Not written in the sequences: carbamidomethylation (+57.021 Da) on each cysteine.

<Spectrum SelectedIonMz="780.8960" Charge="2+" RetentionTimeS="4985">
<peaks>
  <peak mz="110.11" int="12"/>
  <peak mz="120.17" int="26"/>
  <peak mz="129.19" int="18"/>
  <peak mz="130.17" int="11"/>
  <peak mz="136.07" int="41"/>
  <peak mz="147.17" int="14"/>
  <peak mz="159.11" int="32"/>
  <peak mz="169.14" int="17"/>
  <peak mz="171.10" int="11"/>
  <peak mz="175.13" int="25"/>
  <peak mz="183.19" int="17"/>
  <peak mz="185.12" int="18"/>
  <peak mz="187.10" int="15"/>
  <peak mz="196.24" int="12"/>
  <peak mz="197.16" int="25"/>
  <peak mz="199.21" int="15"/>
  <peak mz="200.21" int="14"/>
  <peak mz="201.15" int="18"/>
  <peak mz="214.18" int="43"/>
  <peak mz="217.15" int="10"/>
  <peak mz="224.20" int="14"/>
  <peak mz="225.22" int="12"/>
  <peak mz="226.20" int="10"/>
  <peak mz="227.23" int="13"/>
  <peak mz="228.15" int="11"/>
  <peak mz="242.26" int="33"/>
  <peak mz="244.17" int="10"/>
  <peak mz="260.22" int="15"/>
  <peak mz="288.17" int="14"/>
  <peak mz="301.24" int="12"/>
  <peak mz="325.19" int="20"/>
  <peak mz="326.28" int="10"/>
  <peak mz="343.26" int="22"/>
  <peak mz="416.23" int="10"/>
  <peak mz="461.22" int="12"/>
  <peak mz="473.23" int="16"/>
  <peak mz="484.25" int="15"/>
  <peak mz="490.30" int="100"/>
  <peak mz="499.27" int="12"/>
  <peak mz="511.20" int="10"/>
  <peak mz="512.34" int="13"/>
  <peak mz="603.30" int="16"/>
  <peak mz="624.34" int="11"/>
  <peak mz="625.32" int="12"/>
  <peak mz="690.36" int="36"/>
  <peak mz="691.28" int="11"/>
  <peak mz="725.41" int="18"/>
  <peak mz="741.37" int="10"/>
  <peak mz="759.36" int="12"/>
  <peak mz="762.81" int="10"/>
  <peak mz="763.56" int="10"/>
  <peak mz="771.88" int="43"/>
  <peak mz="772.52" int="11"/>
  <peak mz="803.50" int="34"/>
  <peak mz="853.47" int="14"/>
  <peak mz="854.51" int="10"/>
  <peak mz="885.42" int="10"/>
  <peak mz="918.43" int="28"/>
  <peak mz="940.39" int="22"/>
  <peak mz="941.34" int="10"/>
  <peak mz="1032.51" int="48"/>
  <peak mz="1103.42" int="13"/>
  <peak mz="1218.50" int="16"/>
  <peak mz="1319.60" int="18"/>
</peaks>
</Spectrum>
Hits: {"QLTWNDLSIPSMR": "very strong, 99%"}
Modified residues: none | Chemical formula: C68H109N19O21S | Explained intensity: 55% | Taxon: Salmonella phage | Measured neutral mass: 1559.777 Da | Residues the ladder does not order: Q1-L2, P10-M12
Interpreted peaks:
  490.30 y4
  1032.51 y9
  214.18 a2
  771.88 parent-H2O++
  690.36 y6
  803.50 y7
  242.26 b2
  159.11 W immonium
  918.43 y8
  175.13 y1
  940.39 b8-H2O
  343.26 b3
  325.19 b3-H2O
  1319.60 y11
  1218.50 y10
  603.30 y5
  473.23 y4-NH3
  853.47 b7-H2O
  224.20 b2-H2O
  288.17 y2-H2O
  512.34 b4-NH3
  625.32 b5-H2O
  691.28 y6 isotope
  511.20 b4-H2O
  741.37 b6-NH3
  941.34 b8-H2O isotope

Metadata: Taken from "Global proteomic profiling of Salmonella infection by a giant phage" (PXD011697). Taxon: Salmonella phage SPN3US. Experimental condition: material: cells; medium: M9CA medium with glucose. The peptides result from digestion with trypsin. These spectra were measured on Orbitrap Fusion Lumos. Fragments were measured at unit resolution, so match them within 0.5 m/z.